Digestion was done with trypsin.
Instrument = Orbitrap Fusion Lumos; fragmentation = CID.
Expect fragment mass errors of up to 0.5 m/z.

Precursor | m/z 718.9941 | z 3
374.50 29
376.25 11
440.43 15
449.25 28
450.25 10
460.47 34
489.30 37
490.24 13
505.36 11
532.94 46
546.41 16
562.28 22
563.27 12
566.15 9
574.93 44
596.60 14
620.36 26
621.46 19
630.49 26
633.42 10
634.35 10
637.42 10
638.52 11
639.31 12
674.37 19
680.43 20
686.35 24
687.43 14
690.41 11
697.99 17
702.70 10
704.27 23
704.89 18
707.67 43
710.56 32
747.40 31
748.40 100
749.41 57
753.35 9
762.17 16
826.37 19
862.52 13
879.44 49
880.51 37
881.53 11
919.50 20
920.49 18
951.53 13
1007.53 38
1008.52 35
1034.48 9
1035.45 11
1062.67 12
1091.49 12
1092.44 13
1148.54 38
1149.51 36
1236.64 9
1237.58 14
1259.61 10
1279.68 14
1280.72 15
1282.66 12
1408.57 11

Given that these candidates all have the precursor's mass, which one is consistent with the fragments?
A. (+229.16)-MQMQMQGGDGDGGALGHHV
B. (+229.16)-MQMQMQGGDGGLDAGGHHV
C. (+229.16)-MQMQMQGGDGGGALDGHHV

Answer: A
Matching b and y ions: 23 for A, 17 for B and 18 for C.

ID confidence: 0.99
Peak labels: 449.25 [y4] | 450.25 [y4 M+1] | 460.47 [y10²⁺] | 489.30 [b2] | 490.24 [b2 M+1] | 532.94 [b7²⁺] | 546.41 [y12²⁺] | 562.28 [y5] | 574.93 [y13²⁺] | 620.36 [b3] | 633.42 [y6] | 638.52 [b10-H2O²⁺ or y14²⁺] | 690.41 [y7] | 704.27 [y15²⁺] | 747.40 [y8] | 748.40 [b4] | 749.41 [b4 M+1] | 762.17 [b13²⁺] | 862.52 [y9] | 879.44 [b5] | 919.50 [y10] | 1007.53 [b6] | 1034.48 [y11] | 1091.49 [y12] | 1148.54 [y13] | 1236.64 [b9] | 1259.61 [y14-NH3] | 1408.57 [b11]